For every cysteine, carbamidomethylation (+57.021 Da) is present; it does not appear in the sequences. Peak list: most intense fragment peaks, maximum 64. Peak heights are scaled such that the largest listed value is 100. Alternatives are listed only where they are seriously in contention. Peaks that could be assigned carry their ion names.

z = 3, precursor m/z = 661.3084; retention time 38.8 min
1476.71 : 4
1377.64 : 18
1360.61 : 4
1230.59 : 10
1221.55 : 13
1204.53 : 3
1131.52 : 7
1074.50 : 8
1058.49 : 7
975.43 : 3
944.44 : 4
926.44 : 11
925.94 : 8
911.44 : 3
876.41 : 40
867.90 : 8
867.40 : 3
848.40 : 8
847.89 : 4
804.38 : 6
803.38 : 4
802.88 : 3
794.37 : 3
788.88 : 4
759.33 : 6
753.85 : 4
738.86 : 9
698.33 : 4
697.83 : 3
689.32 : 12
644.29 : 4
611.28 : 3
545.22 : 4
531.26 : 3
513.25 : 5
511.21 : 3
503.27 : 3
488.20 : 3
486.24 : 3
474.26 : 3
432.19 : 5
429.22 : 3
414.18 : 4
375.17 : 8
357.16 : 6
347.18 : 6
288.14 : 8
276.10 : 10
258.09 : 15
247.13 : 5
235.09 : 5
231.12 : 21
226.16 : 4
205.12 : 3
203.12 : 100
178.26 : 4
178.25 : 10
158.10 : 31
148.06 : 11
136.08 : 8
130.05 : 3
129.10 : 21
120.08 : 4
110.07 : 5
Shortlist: not identified
Measured neutral mass: 1980.903 Da

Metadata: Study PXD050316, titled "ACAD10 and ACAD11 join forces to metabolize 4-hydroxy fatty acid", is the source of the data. organism=Homo sapiens. Sample conditions: material: cell lysate affinity pull-down; extract: anti-HA pull-down. Proteins were cut into peptides with Glu-C. Fragmentation was carried out by HCD, with Orbitrap Fusion Lumos as the instrument.